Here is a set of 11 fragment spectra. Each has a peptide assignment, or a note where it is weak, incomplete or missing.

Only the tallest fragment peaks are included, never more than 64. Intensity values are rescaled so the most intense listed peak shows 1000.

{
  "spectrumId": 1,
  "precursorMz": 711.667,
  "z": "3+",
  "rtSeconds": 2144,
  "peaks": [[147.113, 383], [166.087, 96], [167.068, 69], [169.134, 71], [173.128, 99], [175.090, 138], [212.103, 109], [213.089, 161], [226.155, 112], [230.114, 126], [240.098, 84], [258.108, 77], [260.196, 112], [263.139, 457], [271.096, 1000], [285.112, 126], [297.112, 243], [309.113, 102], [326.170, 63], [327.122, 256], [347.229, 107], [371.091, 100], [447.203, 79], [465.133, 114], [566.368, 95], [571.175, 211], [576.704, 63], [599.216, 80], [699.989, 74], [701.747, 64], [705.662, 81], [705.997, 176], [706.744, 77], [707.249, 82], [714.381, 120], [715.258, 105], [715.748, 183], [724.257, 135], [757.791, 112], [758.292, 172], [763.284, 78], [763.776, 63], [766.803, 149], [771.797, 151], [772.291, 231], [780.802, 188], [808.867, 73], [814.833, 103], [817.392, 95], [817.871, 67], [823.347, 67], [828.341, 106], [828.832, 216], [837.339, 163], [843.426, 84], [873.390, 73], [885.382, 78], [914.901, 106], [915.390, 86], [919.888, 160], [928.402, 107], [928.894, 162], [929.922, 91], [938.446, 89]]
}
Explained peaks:
* 147.113 = y1
* 260.196 = y2
* 347.229 = y3
* 938.446 = y15^2
* 258.108 = b2
* 808.867 = y13-NH3^2
* 873.390 = y14-NH3^2
* 240.098 = b2-H2O
* 230.114 = a2
* 705.662 = prec-H2O^3
* 705.997 = prec-NH3^3
Proposed peptide: QEIEC(cam)QNQEYSLLLSIK and a calcium ion in place of two protons (+37.947 Da), position not fixed by the fragments
Assignment confidence: 40%

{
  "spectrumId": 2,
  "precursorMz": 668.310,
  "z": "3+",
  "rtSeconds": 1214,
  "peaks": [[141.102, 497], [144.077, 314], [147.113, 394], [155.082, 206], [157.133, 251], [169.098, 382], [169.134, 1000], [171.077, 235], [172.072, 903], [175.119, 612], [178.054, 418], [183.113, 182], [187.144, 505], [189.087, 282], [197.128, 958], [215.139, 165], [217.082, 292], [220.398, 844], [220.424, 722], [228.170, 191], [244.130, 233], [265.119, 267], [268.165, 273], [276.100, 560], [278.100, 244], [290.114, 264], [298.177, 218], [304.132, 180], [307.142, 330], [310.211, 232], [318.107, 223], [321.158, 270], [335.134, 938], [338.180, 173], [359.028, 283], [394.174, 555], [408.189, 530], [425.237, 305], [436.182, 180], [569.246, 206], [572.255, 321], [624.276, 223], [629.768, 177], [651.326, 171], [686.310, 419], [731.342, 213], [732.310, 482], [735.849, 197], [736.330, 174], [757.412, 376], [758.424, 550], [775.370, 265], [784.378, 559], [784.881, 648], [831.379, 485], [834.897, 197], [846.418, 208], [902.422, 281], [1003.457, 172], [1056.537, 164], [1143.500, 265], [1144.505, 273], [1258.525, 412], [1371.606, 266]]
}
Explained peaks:
* 147.113 = y1
* 307.142 = y2
* 394.174 = y3
* 731.342 = y6
* 1143.500 = y9
* 572.255 = y9^2
* 1258.525 = y10
* 629.768 = y10^2
* 1371.606 = y11
* 686.310 = y11^2
* 735.849 = y12^2
* 784.378 = y13^2
* 834.897 = y14^2
* 172.072 = b2
* 335.134 = b3
* 436.182 = b4
* 290.114 = y2-NH3
* 408.189 = y7-NH3^2
* 775.370 = y13-H2O^2
* 318.107 = b3-NH3
* 144.077 = a2
* 298.177 = internal TPV
* 310.211 = internal PVL
* 338.180 = internal SHI
* 425.237 = internal PVLD
* 784.881 = y13^2 13C
* 1144.505 = y9 13C
Proposed peptide: NGYTPVLDC(pam)HTSHISC(cam)K
Assignment confidence: 70%

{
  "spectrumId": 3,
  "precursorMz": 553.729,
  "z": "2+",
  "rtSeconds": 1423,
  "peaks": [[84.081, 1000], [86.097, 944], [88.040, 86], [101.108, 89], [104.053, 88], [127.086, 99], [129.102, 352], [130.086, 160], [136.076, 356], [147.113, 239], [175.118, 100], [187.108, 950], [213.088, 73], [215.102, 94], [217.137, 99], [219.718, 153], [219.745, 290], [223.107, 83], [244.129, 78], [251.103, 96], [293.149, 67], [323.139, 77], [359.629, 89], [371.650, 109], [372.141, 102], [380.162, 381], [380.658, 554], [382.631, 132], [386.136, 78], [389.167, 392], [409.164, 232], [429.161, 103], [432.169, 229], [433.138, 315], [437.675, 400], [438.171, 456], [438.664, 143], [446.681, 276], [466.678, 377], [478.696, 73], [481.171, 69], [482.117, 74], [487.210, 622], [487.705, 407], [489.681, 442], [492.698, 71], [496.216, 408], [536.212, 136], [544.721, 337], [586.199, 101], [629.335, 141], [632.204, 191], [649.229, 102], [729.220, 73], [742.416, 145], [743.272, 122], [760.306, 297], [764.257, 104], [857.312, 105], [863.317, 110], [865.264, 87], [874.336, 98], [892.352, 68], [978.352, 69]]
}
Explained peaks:
* 147.113 = y1
* 892.352 = y7
* 446.681 = y7^2
* 496.216 = y8^2
* 215.102 = b2
* 482.117 = b4
* 129.102 = y1-H2O
* 130.086 = y1-NH3
* 874.336 = y7-H2O
* 437.675 = y7-H2O^2
* 438.171 = y7-NH3^2
* 487.210 = y8-H2O^2
* 487.705 = y8-NH3^2
* 88.040 = a1
* 187.108 = a2
* 544.721 = prec-H2O^2
* 84.081 = immonium K-NH3
* 86.097 = immonium L/I
* 101.108 = immonium K
* 104.053 = immonium M
* 136.076 = immonium Y
Proposed peptide: DVDNAYMIK with a calcium ion in place of two protons (+37.947 Da); the site is not settled
Assignment confidence: 90%

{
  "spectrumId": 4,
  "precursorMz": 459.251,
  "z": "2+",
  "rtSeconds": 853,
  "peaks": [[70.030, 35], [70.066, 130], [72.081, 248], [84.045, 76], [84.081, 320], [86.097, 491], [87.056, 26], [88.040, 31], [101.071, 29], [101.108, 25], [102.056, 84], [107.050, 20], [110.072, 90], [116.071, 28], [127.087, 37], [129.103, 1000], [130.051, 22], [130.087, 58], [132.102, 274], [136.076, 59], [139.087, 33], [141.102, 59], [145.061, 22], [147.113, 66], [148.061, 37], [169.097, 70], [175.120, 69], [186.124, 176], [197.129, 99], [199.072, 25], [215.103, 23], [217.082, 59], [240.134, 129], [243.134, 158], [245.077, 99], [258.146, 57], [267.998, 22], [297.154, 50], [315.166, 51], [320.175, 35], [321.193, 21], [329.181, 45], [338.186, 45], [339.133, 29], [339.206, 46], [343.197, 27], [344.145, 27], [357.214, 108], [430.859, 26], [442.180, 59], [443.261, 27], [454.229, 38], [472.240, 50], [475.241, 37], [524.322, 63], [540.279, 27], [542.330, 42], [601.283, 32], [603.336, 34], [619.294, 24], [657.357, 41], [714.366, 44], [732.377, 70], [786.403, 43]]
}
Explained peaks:
* 132.102 = y1
* 475.241 = y4
* 603.336 = y5
* 258.146 = b3
* 315.166 = b4
* 443.261 = b5
* 786.403 = b8
* 240.134 = b3-H2O
* 297.154 = b4-H2O
* 344.145 = internal EDV
* 472.240 = internal KEDV
* 72.081 = immonium V
* 84.045 = immonium E-H2O
* 84.081 = immonium K-NH3
* 86.097 = immonium L/I
* 88.040 = immonium D
* 101.108 = immonium K
* 102.056 = immonium E
Proposed peptide: TVGGKEDVI
Assignment confidence: 90%

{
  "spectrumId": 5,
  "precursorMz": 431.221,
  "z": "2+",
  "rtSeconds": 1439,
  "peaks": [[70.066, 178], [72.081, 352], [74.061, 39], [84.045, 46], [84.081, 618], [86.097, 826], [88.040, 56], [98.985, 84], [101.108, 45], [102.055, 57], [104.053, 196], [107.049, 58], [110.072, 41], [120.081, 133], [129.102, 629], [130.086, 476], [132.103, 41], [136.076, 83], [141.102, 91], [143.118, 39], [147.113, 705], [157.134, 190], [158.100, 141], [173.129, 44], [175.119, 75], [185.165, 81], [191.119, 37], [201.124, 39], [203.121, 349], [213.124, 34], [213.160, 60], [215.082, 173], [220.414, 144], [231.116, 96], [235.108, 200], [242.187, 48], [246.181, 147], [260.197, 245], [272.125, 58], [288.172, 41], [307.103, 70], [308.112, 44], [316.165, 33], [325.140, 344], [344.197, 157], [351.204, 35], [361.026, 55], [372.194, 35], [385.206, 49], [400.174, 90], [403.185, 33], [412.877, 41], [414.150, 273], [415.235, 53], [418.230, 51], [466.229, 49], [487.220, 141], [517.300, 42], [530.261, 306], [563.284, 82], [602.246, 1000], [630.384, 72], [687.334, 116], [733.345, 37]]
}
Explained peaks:
* 147.113 = y1
* 260.197 = y2
* 372.194 = b3
* 487.220 = b4
* 602.246 = b5
* 129.102 = y1-H2O
* 130.086 = y1-NH3
* 242.187 = y2-H2O
* 235.108 = b4-H2O^2
* 102.055 = a1
* 344.197 = a3
* 84.045 = immonium E-H2O
* 84.081 = immonium K-NH3
* 86.097 = immonium L/I
* 88.040 = immonium D
* 101.108 = immonium K
Proposed peptide: ENKDDIK
Assignment confidence: 50%
Competing matches: KEDNDLK (prob. 5%)
Another sequence also explains some of the peaks.

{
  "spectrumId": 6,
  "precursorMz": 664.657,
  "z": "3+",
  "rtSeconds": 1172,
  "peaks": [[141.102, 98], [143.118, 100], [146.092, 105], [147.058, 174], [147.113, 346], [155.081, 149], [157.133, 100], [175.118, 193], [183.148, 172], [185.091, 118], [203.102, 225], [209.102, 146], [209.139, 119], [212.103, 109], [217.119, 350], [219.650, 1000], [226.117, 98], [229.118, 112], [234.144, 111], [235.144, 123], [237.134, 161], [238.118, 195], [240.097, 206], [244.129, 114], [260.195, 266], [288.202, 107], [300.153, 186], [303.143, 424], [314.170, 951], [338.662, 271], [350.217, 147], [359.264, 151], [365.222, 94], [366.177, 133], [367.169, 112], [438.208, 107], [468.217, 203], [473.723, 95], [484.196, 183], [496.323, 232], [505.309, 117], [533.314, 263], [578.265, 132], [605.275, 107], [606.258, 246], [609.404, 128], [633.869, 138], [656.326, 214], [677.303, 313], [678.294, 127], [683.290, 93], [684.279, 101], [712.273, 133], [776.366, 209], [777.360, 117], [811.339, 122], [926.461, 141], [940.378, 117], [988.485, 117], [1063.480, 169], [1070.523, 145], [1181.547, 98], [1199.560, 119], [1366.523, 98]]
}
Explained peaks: none
Proposed peptide: unknown

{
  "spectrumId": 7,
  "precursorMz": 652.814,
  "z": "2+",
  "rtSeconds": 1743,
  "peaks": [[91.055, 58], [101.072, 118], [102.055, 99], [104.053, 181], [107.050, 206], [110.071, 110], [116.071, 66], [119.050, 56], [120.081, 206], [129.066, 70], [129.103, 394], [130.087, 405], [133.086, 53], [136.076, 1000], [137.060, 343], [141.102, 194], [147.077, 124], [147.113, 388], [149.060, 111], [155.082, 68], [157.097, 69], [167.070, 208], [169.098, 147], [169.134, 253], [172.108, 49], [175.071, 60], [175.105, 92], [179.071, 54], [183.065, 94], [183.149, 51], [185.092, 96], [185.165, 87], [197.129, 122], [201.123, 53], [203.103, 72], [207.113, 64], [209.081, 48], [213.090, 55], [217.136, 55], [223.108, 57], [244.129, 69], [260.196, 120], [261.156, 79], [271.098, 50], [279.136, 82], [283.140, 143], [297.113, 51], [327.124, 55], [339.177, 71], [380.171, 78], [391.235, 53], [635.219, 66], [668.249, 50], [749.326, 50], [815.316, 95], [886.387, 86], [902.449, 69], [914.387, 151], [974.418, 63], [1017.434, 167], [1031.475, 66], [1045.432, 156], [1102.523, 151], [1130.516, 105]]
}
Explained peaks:
* 147.113 = y1
* 260.196 = y2
* 391.235 = y3
* 1031.475 = y8
* 1102.523 = y9
* 203.103 = b2
* 668.249 = b6
* 815.316 = b7
* 914.387 = b8
* 1045.432 = b9
* 129.103 = y1-H2O
* 130.087 = y1-NH3
* 185.092 = b2-H2O
* 175.105 = a2
* 886.387 = a8
* 1017.434 = a9
* 102.055 = immonium E
* 104.053 = immonium M
* 120.081 = immonium F
Proposed peptide: TTAENEFVMLK, carrying a sodium ion in place of a proton (+21.982 Da) at an undetermined site
Assignment confidence: 90%

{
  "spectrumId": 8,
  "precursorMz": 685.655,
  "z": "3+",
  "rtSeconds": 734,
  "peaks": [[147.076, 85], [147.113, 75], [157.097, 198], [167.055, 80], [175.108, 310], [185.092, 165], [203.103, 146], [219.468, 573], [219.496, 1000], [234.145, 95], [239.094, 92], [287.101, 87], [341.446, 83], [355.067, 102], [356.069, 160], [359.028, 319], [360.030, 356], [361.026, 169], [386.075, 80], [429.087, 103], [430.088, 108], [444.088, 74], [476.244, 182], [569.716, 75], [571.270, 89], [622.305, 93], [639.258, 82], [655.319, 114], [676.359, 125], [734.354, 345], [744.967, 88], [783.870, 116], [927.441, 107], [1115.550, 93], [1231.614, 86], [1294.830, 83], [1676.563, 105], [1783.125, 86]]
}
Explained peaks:
* 147.113 = y1
* 234.145 = y2
* 476.244 = y4
* 676.359 = y6
* 1115.550 = y10
* 655.319 = y12^2
* 734.354 = y14^2
* 783.870 = y15^2
* 203.103 = b2
* 185.092 = b2-H2O
* 175.108 = a2
* 287.101 = internal DGN
Proposed peptide: TTDGNVGTGHNTSHSLNQSK
Assignment confidence: 90%

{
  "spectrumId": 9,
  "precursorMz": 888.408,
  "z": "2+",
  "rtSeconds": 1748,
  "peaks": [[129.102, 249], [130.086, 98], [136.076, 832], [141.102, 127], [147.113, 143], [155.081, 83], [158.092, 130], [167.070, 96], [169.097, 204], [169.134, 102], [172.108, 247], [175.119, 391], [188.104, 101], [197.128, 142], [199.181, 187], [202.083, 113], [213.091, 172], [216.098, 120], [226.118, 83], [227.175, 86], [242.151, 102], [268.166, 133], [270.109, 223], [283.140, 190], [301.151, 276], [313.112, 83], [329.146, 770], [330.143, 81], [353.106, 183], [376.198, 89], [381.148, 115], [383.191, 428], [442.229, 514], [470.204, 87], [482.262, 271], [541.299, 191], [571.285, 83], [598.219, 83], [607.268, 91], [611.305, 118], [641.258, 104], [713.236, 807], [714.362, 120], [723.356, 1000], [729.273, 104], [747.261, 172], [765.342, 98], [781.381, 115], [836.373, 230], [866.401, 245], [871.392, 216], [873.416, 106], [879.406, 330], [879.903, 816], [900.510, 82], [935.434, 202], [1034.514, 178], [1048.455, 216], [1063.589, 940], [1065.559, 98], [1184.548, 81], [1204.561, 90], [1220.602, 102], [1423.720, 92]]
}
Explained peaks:
* 175.119 = y1
* 376.198 = y3
* 1063.589 = y9
* 1423.720 = y13
* 216.098 = b2
* 353.106 = b3
* 713.236 = b7
* 158.092 = y1-NH3
* 188.104 = a2
* 879.406 = prec-H2O^2
* 879.903 = prec-NH3^2
* 136.076 = immonium Y
Proposed peptide: NTDGSTDYGILQINSR and a sodium ion in place of a proton (+21.982 Da), position not fixed by the fragments
Assignment confidence: 25%

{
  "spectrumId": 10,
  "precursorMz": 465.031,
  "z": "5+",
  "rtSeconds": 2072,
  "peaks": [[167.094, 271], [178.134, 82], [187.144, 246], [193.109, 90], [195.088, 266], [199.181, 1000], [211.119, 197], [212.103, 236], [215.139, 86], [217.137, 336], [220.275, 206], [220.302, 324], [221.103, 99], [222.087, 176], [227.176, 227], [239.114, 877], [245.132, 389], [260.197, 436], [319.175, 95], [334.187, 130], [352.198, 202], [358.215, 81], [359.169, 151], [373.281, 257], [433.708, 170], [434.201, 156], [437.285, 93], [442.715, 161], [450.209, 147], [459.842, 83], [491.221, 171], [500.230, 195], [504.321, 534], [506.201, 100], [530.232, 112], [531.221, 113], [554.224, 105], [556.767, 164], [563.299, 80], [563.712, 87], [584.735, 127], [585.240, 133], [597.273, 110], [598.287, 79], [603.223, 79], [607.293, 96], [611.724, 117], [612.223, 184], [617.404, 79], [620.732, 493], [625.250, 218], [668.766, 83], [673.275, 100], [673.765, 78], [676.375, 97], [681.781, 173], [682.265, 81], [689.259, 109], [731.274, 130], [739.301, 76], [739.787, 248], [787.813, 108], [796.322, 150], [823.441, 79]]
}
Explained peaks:
* 260.197 = y2
* 373.281 = y3
* 187.144 = y3^2
* 504.321 = y4
* 617.404 = y5
* 442.715 = y7^2
* 500.230 = y8^2
* 556.767 = y9^2
* 607.293 = y10^2
* 227.176 = b2
* 676.375 = b6
* 823.441 = b7
* 433.708 = y7-H2O^2
* 434.201 = y7-NH3^2
* 491.221 = y8-H2O^2
* 598.287 = y10-H2O^2
* 199.181 = a2
* 334.187 = internal ITH-H2O
* 352.198 = internal ITH
* 358.215 = internal IML
* 359.169 = internal PNF
* 450.209 = internal THPN
* 530.232 = internal PNFNG
Proposed peptide: IITHPNFNGNTLDNDIMLIK with a calcium ion in place of two protons (+37.947 Da); the site is not settled
Assignment confidence: 90%

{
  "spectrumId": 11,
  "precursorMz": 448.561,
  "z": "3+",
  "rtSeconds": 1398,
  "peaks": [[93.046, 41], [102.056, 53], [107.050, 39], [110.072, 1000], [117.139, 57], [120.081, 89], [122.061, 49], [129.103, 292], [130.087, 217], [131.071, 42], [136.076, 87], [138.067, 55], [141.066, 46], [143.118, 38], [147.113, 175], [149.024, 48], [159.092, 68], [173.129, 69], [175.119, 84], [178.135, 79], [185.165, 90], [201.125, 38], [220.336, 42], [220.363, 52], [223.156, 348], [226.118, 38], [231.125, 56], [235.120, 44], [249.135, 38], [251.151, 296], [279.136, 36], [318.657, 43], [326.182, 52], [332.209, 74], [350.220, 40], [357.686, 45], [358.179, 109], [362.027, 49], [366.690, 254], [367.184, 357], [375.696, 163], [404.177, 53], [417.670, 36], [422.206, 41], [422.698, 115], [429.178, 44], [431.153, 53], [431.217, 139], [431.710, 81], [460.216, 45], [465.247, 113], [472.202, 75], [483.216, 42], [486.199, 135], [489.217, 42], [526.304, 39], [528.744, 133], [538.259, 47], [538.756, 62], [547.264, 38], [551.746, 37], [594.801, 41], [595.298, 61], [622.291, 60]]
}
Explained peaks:
* 147.113 = y1
* 547.264 = y9^2
* 251.151 = b2
* 350.220 = b3
* 465.247 = b4
* 429.178 = b7^2
* 486.199 = b8^2
* 129.103 = y1-H2O
* 130.087 = y1-NH3
* 431.217 = y7-H2O^2
* 431.710 = y7-NH3^2
* 489.217 = y8-NH3^2
* 538.259 = y9-H2O^2
* 538.756 = y9-NH3^2
* 594.801 = y10-H2O^2
* 595.298 = y10-NH3^2
* 332.209 = b3-H2O
* 223.156 = a2
* 226.118 = internal PQ
* 110.072 = immonium H
Proposed peptide: HLVDEPQNLIK and a potassium ion in place of a proton (+37.956 Da), position not fixed by the fragments
Assignment confidence: 90%

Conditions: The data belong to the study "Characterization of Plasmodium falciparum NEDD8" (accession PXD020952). Sampled organism(s): Plasmodium falciparum D10. Experimental condition: strain: D10; material: asexual erythrocytic stage parasites (saponin-isolated); treatment: anti-HA immunoprecipitation; medium: RPMI1640-albumax in human erythrocytes; time: asynchronous culture; extract: anti-HA immunoprecipitate, in-gel trypsin digest. For digestion, trypsin was used. For these measurements the instrument was Q Exactive HF and fragmentation was done by HCD.